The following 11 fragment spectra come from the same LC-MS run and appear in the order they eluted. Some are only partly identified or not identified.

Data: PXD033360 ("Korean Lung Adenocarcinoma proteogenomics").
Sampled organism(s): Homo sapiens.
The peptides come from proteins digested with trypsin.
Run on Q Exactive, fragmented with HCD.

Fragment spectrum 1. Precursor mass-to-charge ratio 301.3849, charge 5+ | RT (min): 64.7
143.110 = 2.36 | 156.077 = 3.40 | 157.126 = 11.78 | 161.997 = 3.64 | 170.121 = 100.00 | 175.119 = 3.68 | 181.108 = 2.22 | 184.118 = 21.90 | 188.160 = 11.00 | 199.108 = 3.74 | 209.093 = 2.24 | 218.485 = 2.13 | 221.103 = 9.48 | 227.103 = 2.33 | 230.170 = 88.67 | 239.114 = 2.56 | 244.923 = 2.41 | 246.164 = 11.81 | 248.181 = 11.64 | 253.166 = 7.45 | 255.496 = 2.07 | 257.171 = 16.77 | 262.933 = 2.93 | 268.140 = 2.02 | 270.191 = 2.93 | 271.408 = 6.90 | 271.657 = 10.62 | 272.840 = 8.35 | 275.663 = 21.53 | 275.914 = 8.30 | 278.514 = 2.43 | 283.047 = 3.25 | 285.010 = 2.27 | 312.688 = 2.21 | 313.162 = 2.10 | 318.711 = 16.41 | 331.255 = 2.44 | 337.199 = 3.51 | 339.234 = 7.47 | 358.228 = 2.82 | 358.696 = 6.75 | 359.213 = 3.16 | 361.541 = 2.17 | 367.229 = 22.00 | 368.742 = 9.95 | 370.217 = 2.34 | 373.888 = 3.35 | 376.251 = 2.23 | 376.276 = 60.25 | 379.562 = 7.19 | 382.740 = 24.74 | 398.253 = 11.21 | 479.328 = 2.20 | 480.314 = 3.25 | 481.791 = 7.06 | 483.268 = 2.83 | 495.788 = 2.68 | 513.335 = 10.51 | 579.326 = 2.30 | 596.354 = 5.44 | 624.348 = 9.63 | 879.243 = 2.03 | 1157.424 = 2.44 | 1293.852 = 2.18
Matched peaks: y1+ = 376.276; y2+ = 513.335; y2++ = 257.171; y4++ = 370.217; y7+++ = 379.562; b1+ = 367.229; b1++ = 184.118; b2+ = 480.314; b3++ = 318.711; b4++ = 382.740; b4+++ = 255.496; b6++ = 495.788; y3-H2O++ = 312.688; a1+ = 339.234; internal LRQ = 398.253; cleaved tag = 230.170
Match: (+229.16)-HLRQPEHK(+229.16) (secure)
Chemical formula: C61[13C]8H113N19[15N]2O16
Matched intensity: 47%
Protein: Gasdermin-D (GSDMD, P57764)
Protein positions: 138-145
Organism: Homo sapiens
Order taken from the database: P5-E6

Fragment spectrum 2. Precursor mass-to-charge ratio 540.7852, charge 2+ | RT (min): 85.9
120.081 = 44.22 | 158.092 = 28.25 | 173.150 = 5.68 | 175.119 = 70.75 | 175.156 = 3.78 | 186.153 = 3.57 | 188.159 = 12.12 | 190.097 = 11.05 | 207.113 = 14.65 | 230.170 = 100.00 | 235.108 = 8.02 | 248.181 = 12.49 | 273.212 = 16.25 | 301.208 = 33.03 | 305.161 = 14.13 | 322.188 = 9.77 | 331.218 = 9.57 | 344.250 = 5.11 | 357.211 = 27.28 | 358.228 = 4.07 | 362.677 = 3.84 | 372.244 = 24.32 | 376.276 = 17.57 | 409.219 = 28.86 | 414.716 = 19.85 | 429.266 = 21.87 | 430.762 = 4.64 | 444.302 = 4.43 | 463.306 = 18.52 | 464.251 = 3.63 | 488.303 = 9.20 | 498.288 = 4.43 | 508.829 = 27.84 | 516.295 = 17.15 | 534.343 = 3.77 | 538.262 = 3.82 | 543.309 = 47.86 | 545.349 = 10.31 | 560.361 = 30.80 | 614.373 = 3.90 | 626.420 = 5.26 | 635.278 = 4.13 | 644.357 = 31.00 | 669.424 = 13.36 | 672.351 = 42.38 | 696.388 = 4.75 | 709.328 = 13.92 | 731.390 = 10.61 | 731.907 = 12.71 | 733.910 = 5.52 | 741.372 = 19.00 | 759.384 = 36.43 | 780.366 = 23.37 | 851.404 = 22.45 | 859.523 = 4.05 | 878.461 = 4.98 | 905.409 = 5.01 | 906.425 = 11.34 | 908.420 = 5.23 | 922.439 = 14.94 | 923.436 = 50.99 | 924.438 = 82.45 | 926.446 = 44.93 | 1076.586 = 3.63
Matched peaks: y1+ = 175.119; y2+ = 322.188; y3+ = 409.219; y4+ = 538.262; y6+ = 709.328; y7+ = 780.366; b1+ = 301.208; b2+ = 372.244; b3+ = 429.266; b4+ = 543.309; b5+ = 672.351; b6+ = 759.384; y1-NH3+ = 158.092; y2-NH3+ = 305.161; y5-NH3+ = 635.278; b6-H2O+ = 741.372; a1+ = 273.212; a2+ = 344.250; a5+ = 644.357; a6+ = 731.390; internal SF-CO = 207.113; internal SF = 235.108; F immonium = 120.081; cleaved tag = 230.170
Match: (+229.16)-AAGNESFR (secure)
Chemical formula: C43[13C]4H74N13[15N]O15
Matched intensity: 54%
Protein: Mitochondrial import receptor subunit TOM34 (TOMM34, Q15785)
Protein positions: 14-21
Organism: Homo sapiens
Order taken from the database: none

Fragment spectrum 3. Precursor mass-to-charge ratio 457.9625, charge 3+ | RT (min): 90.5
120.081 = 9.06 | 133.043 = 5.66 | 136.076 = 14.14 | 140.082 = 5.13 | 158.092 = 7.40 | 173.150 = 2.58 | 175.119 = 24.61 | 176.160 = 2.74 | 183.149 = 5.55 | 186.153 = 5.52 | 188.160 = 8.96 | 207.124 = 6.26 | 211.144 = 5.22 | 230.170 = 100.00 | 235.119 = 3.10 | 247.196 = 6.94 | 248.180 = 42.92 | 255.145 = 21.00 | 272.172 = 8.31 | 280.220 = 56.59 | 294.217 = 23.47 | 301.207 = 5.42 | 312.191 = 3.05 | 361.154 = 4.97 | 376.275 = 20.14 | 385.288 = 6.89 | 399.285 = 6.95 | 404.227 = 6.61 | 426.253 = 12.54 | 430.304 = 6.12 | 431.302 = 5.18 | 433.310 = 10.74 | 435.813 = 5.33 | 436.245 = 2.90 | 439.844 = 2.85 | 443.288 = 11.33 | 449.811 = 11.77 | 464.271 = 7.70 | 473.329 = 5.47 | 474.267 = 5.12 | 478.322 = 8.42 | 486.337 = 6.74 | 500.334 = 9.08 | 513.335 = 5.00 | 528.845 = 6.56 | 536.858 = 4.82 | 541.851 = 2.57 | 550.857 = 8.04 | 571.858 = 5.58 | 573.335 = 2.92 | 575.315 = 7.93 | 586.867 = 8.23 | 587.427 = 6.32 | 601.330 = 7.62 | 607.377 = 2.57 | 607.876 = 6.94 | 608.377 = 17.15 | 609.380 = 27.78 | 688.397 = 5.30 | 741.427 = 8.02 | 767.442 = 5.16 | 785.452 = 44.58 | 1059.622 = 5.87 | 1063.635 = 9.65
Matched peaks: y1+ = 175.119; y2+ = 272.172; y4+ = 474.267; y5+ = 575.315; y6+ = 688.397; y7+ = 785.452; b1+ = 587.427; b1++ = 294.217; b3++ = 399.285; b4++ = 449.811; b5++ = 500.334; b6++ = 550.857; y1-NH3+ = 158.092; y2-NH3+ = 255.145; y7-H2O+ = 767.442; b6-H2O++ = 541.851; internal PLT = 312.191; cleaved tag = 230.170
Match: (+229.16)-K(+229.16)PLTTTPR (secure)
Chemical formula: C56[13C]8H112N14[15N]2O16
Matched intensity: 41%
Protein: Ribosomal RNA processing protein 1 homolog B (RRP1B, Q14684)
Protein positions: 742-749
Organism: Homo sapiens
Order taken from the database: none

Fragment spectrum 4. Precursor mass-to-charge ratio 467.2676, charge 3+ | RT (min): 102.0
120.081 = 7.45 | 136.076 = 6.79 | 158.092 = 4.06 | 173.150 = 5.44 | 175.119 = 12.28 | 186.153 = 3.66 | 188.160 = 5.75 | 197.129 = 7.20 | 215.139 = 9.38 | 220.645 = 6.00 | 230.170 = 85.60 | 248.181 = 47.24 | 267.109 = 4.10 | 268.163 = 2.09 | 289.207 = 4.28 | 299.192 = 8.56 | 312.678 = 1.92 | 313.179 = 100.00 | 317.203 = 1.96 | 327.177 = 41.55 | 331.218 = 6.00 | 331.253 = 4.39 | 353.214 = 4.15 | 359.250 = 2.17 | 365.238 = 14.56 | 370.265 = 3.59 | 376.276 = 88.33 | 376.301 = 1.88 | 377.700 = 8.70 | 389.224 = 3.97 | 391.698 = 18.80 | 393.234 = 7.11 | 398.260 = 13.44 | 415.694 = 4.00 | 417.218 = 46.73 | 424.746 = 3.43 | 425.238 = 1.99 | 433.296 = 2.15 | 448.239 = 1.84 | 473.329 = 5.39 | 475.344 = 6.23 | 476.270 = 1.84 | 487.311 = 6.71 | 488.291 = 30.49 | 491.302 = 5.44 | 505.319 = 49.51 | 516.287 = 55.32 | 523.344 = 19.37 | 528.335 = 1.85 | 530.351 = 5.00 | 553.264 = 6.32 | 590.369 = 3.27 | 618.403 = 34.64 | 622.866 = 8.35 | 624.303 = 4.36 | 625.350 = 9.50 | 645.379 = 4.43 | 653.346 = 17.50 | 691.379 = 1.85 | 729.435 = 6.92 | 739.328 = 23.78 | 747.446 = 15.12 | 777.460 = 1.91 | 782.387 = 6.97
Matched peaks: y1+ = 376.276; y2+ = 505.319; y3+ = 618.403; y4+ = 747.446; b3+ = 516.287; b4+ = 653.346; b4++ = 327.177; b5+ = 782.387; b5++ = 391.698; b6++ = 448.239; y1-NH3+ = 359.250; y2-H2O+ = 487.311; y2-NH3+ = 488.291; y4-H2O+ = 729.435; a4+ = 625.350
Match: (+229.16)-ASQHELEK(+229.16) (favoured)

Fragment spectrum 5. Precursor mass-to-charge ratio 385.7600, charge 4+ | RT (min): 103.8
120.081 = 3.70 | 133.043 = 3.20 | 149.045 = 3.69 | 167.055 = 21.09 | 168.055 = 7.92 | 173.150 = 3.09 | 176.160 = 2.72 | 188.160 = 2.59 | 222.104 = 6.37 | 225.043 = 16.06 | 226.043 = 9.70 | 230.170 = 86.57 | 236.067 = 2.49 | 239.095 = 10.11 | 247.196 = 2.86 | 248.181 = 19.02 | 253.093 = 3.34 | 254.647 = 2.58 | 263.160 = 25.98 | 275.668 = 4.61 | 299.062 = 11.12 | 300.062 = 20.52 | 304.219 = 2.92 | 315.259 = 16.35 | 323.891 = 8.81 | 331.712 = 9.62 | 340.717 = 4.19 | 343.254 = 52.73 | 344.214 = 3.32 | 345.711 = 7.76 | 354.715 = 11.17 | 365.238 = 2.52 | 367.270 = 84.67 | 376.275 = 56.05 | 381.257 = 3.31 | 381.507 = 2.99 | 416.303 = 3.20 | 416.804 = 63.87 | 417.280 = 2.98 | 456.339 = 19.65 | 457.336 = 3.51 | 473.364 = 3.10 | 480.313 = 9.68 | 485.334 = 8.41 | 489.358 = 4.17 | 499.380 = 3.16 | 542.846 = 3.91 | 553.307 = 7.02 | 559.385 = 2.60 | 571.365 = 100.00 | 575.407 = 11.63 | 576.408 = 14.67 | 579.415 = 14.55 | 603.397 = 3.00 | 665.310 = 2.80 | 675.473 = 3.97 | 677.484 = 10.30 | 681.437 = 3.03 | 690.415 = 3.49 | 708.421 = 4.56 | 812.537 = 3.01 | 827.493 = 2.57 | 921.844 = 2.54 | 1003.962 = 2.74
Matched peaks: y1+ = 376.275; y2++ = 367.270; y3++ = 416.804; y4++ = 485.334; y4+++ = 323.891; y5++ = 542.846; b1+ = 343.254; b2+ = 456.339; b3+ = 571.365; b4+ = 708.421; b4++ = 354.715; b4-H2O+ = 690.415; b4-H2O++ = 345.711; a1+ = 315.259; precursor-H2O++++ = 381.257; precursor-NH3++++ = 381.507; internal DH = 253.093; internal VK(+229.16) = 457.336; cleaved tag = 230.170
Match: (+229.16)-LIDHVK(+229.16)K(+229.16) (secure)
Chemical formula: C63[13C]12H129N14[15N]3O16
Matched intensity: 63%
Protein: ATP-dependent RNA helicase DDX42 (DDX42, Q86XP3)
Protein positions: 387-393
Organism: Homo sapiens
Order taken from the database: none

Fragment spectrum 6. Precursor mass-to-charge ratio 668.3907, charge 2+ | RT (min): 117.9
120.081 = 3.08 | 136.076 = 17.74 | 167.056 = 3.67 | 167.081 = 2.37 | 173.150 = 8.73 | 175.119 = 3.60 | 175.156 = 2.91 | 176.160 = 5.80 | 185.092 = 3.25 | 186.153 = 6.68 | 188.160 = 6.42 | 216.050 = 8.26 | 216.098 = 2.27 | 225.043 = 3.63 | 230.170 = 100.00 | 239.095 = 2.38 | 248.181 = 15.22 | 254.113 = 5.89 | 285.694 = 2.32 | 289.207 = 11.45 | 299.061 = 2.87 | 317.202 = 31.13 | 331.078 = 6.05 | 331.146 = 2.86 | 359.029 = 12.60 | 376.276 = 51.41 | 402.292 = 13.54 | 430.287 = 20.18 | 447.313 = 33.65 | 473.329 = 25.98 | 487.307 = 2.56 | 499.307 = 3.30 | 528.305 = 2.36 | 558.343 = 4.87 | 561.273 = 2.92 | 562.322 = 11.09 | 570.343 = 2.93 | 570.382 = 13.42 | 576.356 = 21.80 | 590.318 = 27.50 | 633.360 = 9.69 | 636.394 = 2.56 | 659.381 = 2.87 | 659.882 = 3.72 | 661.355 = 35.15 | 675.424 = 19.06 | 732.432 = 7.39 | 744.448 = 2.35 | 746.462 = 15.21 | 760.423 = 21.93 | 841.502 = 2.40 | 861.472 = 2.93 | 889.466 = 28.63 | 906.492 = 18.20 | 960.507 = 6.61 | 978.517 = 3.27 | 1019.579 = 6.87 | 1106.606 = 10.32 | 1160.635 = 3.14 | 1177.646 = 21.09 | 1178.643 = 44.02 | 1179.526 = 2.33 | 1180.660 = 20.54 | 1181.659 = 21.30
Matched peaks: y1+ = 376.276; y2+ = 447.313; y3+ = 576.356; y4+ = 675.424; y5+ = 746.462; y6+ = 906.492; y7+ = 1019.579; b1+ = 317.202; b2+ = 430.287; b3+ = 590.318; b4+ = 661.355; b5+ = 760.423; b6+ = 889.466; b7+ = 960.507; y3-H2O+ = 558.343; a1+ = 289.207; a2+ = 402.292; a3+ = 562.322; a4+ = 633.360; a5+ = 732.432; a6+ = 861.472; precursor-H2O++ = 659.381; precursor-NH3++ = 659.882; internal C(+57.02)AV = 331.146; cleaved tag = 230.170
Match: (+229.16)-SLC(+57.02)AVEAK(+229.16) (secure)
Chemical formula: C52[13C]8H104N12[15N]2O17S
Matched intensity: 62%
Protein: Protein NDNF (NDNF, Q8TB73)
Protein positions: 223-230
Organism: Homo sapiens
Order taken from the database: none

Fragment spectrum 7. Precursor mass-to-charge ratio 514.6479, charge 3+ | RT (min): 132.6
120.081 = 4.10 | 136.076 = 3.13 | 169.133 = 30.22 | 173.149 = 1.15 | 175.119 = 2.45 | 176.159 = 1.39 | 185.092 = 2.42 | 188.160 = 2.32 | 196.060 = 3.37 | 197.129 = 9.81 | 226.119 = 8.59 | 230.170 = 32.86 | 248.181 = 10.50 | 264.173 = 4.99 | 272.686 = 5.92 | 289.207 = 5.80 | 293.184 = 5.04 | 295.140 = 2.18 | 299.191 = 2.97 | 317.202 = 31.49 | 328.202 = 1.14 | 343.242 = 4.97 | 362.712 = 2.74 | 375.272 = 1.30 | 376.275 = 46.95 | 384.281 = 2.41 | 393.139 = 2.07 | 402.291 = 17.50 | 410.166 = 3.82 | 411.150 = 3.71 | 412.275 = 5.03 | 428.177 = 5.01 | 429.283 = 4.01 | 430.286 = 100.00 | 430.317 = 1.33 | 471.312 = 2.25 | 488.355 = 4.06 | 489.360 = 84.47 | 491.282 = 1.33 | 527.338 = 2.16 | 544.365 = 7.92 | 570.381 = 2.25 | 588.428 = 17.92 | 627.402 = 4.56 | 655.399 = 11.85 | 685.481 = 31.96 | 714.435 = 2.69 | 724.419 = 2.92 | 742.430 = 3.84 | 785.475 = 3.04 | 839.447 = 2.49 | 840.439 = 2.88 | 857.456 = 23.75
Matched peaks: y1+ = 376.275; y2+ = 489.360; y3+ = 588.428; y4+ = 685.481; y4++ = 343.242; b1+ = 317.202; b2+ = 430.286; b3+ = 527.338; b4+ = 655.399; b5+ = 742.430; b6+ = 857.456; b2-H2O+ = 412.275; b5-H2O+ = 724.419; b6-H2O+ = 839.447; a1+ = 289.207; a2+ = 402.291; a4+ = 627.402; a5+ = 714.435; internal PV-CO = 169.133; internal PV = 197.129; internal PQ = 226.119; internal PQSD = 428.177; cleaved tag = 230.170
Match: (+229.16)-SLPQSDPVLK(+229.16) (secure)
Chemical formula: C64[13C]8H122N14[15N]2O20
Matched intensity: 83%
Protein: Glyoxalase domain-containing protein 4 (GLOD4, Q9HC38)
Protein positions: 146-155
Organism: Homo sapiens
Order taken from the database: none

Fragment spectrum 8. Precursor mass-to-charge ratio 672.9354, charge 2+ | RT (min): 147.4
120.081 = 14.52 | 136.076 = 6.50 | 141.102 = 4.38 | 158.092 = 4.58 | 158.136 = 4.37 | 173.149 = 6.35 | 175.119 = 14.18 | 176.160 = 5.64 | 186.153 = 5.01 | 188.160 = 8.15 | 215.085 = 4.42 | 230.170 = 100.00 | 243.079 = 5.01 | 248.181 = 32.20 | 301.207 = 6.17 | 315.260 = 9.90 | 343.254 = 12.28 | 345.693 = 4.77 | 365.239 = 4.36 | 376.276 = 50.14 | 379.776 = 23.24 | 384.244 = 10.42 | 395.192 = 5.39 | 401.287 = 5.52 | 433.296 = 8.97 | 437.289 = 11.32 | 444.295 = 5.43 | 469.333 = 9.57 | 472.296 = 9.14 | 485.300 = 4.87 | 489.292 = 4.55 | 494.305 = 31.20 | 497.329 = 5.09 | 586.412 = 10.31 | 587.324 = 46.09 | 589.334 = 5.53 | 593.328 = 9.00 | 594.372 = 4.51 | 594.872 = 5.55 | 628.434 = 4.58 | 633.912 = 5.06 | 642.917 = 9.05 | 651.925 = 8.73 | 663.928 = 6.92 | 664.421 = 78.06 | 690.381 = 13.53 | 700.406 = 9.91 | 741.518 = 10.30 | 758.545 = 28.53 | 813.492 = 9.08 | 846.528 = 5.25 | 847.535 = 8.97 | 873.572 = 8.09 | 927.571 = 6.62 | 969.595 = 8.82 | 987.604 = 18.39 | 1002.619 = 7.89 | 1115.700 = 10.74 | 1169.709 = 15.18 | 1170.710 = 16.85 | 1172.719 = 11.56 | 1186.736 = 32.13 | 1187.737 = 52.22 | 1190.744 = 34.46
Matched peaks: y1+ = 376.276; y4+ = 758.545; y4++ = 379.776; y5+ = 873.572; y5++ = 437.289; y6+ = 1002.619; b1+ = 343.254; b2+ = 472.296; b3+ = 587.324; b4+ = 700.406; b5+ = 813.492; b6+ = 969.595; b6++ = 485.300; y3-NH3+ = 628.434; y4-NH3+ = 741.518; a1+ = 315.260; precursor-H2O++ = 663.928; precursor-NH3++ = 664.421; cleaved tag = 230.170
Match: (+229.16)-LEDLLRK(+229.16) (uncertain); alternatively (+229.16)-LEDIIRK(+229.16) (outside chance)

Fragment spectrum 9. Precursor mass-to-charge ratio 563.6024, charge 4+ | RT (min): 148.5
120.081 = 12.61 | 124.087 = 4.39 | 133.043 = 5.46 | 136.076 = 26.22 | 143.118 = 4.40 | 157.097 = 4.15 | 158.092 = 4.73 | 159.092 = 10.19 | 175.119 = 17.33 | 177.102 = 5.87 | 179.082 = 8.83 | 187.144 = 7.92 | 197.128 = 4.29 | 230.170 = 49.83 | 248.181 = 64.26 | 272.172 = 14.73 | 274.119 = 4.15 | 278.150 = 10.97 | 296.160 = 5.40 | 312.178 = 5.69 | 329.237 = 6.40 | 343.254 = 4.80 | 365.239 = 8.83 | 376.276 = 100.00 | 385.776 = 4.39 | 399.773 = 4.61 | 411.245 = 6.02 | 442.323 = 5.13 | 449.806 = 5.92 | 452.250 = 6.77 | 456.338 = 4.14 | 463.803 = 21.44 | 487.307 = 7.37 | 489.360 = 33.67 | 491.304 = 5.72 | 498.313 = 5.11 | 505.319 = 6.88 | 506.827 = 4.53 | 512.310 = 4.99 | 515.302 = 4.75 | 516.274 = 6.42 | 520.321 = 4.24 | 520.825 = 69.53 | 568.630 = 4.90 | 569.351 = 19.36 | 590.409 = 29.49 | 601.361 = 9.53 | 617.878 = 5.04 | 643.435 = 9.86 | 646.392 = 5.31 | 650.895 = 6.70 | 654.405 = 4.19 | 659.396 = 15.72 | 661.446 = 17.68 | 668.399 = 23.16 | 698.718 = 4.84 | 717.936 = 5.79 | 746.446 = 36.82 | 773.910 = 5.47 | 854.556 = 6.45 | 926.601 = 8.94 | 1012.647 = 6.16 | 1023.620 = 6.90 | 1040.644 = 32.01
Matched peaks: y1+ = 376.276; y2+ = 489.360; y3+ = 590.409; y4+ = 661.446; b5++ = 399.773; b6+ = 926.601; b6++ = 463.803; b7+ = 1040.644; b7++ = 520.825; b8++ = 569.351; b9++ = 617.878; b10++ = 668.399; b11++ = 717.936; b12++ = 746.446; y4-H2O+ = 643.435; y11-H2O++ = 654.405; b7-NH3+ = 1023.620; b7-NH3++ = 512.310; b10-H2O++ = 659.396; a7+ = 1012.647; internal VG = 157.097; internal PPT-H2O = 278.150; internal PPT = 296.160; internal PPTVG = 452.250; cleaved tag = 230.170
Match: (+229.16)-RVSLLQNPPTVGVATLK(+229.16) (secure)
Chemical formula: C96[13C]8H181N25[15N]2O27
Matched intensity: 61%
Protein: V-set and immunoglobulin domain-containing protein 2 (VSIG2, Q96IQ7)
Protein positions: 91-107
Organism: Homo sapiens
Order taken from the database: R1-L5

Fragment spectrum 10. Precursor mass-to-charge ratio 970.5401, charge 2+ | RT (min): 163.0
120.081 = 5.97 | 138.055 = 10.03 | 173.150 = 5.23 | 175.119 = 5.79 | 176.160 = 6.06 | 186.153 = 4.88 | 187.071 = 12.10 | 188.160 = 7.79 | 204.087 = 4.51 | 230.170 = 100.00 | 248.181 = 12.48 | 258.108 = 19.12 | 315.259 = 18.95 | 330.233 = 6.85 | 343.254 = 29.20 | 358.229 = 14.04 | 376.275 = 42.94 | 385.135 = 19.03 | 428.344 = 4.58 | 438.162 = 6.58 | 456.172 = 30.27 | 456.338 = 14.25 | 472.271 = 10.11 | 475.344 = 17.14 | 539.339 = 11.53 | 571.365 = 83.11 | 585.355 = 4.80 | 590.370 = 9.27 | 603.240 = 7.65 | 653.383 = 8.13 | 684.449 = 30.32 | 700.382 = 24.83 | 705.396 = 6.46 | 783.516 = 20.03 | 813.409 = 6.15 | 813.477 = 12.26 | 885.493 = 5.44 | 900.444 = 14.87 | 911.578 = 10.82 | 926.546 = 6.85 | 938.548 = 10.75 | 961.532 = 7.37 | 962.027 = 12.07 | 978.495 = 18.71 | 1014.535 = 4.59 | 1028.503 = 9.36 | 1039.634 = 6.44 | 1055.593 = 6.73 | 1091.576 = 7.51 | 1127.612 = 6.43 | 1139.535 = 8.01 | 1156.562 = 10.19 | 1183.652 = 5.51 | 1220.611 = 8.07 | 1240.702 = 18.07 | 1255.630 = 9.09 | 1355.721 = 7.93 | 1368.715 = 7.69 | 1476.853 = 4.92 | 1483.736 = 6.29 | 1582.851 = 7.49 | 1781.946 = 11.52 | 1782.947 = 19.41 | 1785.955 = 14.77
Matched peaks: y1+ = 175.119; y8+ = 885.493; y9+ = 1014.535; y10+ = 1127.612; y11+ = 1240.702; y12+ = 1355.721; y14+ = 1582.851; b1+ = 358.229; b2+ = 472.271; b3+ = 585.355; b4+ = 700.382; b6+ = 926.546; b7+ = 1055.593; b8+ = 1183.652; a1+ = 330.233; precursor-H2O++ = 961.532; precursor-NH3++ = 962.027; cleaved tag = 230.170
Match: (+229.16)-QNLDLLEQLQVANGR (secure)
Chemical formula: C80[13C]4H143N24[15N]O27
Matched intensity: 28%
Protein: TBC1 domain family member 1 (TBC1D1, Q86TI0)
Protein positions: 1093-1107
Organism: Homo sapiens
Order taken from the database: L9-G14
Likely also present: (+229.16)-LLDLVQQSC(+57.02)NYK(+229.16) (2+, m/z 970.04): y1+ = 376.275; b2+ = 456.338; y2+ = 539.339; b3+ = 571.365; y3+ = 653.383; b4+ = 684.449; b5+ = 783.516; y4+ = 813.409; y5+ = 900.444; b6+ = 911.578; y6+ = 1028.503; b7+ = 1039.634; y7+ = 1156.562; y8+ = 1255.630; y9+ = 1368.715; y10+ = 1483.736

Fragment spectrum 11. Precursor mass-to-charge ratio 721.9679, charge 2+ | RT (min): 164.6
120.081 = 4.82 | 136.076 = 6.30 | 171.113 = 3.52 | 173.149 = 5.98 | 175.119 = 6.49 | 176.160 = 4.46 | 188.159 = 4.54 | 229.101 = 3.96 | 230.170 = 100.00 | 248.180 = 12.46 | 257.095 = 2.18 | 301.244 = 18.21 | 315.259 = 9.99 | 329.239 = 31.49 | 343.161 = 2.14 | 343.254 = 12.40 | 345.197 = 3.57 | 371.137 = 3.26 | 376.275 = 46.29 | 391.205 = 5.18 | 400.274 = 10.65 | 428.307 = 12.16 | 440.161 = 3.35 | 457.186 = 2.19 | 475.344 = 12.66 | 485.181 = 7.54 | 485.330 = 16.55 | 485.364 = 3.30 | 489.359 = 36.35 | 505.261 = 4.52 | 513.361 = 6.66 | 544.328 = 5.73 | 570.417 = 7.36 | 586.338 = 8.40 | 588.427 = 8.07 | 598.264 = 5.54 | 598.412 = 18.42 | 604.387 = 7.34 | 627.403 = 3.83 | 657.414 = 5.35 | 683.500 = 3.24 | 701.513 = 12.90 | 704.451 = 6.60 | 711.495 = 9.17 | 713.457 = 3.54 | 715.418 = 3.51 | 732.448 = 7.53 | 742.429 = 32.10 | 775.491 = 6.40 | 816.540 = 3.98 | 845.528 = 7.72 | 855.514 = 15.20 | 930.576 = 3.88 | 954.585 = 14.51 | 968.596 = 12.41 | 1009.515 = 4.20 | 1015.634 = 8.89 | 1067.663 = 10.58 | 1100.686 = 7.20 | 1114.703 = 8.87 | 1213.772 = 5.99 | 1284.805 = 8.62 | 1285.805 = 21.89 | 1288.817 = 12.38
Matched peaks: y1+ = 376.275; y2+ = 475.344; y3+ = 588.427; y4+ = 701.513; y5+ = 816.540; y6+ = 930.576; y8+ = 1100.686; b1+ = 343.254; b2+ = 400.274; b3+ = 513.361; b4+ = 627.403; b5+ = 742.429; b6+ = 855.514; b7+ = 968.596; b8+ = 1067.663; y3-H2O+ = 570.417; y4-H2O+ = 683.500; a1+ = 315.259; a3+ = 485.364; precursor-NH3++ = 713.457; internal LND = 343.161; cleaved tag = 230.170
Match: (+229.16)-LGLNDILVK(+229.16) (secure)
Chemical formula: C61[13C]8H121N13[15N]2O17
Matched intensity: 47%
Protein: Stonin-2 (STON2, Q8WXE9)
Protein positions: 613-621
Organism: Homo sapiens
Order taken from the database: none